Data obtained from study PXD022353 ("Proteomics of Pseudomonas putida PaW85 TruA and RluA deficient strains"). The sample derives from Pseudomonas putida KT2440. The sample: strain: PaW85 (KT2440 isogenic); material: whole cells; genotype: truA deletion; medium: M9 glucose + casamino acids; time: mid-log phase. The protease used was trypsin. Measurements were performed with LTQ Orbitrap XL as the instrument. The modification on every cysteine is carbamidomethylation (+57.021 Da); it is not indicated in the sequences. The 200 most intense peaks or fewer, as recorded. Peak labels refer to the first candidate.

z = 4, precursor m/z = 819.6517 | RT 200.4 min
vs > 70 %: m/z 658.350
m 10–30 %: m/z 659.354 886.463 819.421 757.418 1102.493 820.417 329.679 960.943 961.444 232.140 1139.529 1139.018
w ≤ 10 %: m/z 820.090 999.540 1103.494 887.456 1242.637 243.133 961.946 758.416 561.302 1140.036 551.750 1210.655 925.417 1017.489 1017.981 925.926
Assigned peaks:
- y_2 +GR, 232.140
- y_5 +TLD, 561.302
- y_6 +P, 658.350
- y_6^2, 329.679
- y_7 +V, 757.418
- y_8 +E, 886.463
- y_9 +L, 999.540
- y_12 +GGE, 1242.637
- b_9, 1102.493
- b_9^2, 551.750
- b_16^2, 925.417
- b_17^2 +A, 960.943
- b_18^2 +L, 1017.489
- b_21^2 +GGE, 1139.018
- internal EL, 243.133
- y_6 M+1, 659.354
- y_7 M+1, 758.416
- b_16^2 M+1, 925.926
- b_17^2 M+1, 961.444
- b_17^2 M+2, 961.946
- b_9 M+1, 1103.494
- b_21^2 M+1, 1139.529
- b_21^2 M+2, 1140.036
Candidates:
1) DGKHLYCEVPISYTDAALGGELEVPTLDGR (90%)
Mods: only the fixed ones | Elemental formula: C143H223N37O49S | Cleavages seen: 10 of 29 | Observed mass: 3274.578 Da